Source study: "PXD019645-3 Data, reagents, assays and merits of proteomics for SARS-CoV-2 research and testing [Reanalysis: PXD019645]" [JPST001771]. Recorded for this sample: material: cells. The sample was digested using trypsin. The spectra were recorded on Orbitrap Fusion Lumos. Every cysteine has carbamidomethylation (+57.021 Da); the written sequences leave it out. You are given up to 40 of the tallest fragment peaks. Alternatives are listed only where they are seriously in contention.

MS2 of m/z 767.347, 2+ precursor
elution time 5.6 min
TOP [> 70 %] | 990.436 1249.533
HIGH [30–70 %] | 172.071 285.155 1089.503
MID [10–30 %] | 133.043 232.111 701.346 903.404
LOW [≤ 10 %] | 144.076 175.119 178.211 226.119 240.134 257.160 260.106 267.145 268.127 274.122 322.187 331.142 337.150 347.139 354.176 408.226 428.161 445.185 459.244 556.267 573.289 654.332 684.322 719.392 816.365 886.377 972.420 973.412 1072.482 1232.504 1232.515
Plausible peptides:
1. NGICVSSDQNHFR (prob. 0.99)
Modified residues: only the fixed ones
Elemental formula: C62H96N22O22S
Theoretical neutral mass: 1532.6790 Da
Intensity explained: 92%
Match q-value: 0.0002
Precursor neutral mass: 1532.679 Da
Fragment matches:
133.043	imm C(cam)
144.076	a2
172.071	b2
175.119	y1
232.111	internal CV-CO
257.160	a3
260.106	internal CV
267.145	b3-H2O
268.127	b3-NH3
274.122	internal IC
285.155	b3
322.187	y2
331.142	internal GIC
347.139	internal CVS
428.161	b4-NH3
445.185	b4
459.244	y3
556.267	y4-NH3
573.289	y4
684.322	y5-NH3
701.346	y5
816.365	y6
886.377	y7-NH3
903.404	y7
972.420	y8-H2O
973.412	y8-NH3
990.436	y8
1072.482	y9-NH3
1089.503	y9
1232.515	y10-NH3
1249.533	y10